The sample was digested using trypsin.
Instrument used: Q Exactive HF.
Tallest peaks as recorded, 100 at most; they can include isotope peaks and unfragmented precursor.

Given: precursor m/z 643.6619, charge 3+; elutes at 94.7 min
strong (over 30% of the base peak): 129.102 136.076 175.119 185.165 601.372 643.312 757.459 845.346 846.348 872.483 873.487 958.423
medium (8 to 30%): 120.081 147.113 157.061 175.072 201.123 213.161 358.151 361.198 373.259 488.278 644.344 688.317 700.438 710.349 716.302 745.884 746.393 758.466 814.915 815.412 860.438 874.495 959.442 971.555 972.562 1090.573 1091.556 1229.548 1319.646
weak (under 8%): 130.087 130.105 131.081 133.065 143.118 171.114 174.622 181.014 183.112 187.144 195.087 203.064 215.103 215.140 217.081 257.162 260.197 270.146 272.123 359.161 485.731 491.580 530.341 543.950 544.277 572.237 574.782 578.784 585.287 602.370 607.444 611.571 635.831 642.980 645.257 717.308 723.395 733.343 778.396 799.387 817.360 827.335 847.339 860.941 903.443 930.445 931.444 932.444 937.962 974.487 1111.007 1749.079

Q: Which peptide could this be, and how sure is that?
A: GHYTEGAELVDGVLDVVR 99%

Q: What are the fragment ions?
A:
175.12  y1+
373.26  y3+
488.28  y4+
601.37  y5+
700.44  y6+
757.46  y7+
872.48  y8+
971.56  y9+
195.09  b2+
358.15  b3+
716.30  b7+
845.35  b8+
958.42  b9+
1229.55  b12+
257.16  y2-NH3+
827.34  b8-H2O+
185.17  internal-LV-CO
213.16  internal-LV
215.10  internal-VD
272.12  internal-VDG
136.08  Y immonium
602.37  y5+ isotope
717.31  b7+ isotope
758.47  y7+ isotope
846.35  b8+ isotope
873.49  y8+ isotope
874.50  y8+ 2nd isotope
972.56  y9+ isotope

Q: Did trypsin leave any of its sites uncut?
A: None were missed.

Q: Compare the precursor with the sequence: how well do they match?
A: The m/z should be 643.6619 in theory, so the error is 0.0 ppm.

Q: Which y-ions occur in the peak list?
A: y1, y3, y4, y5, y6, y7, y8 and y9.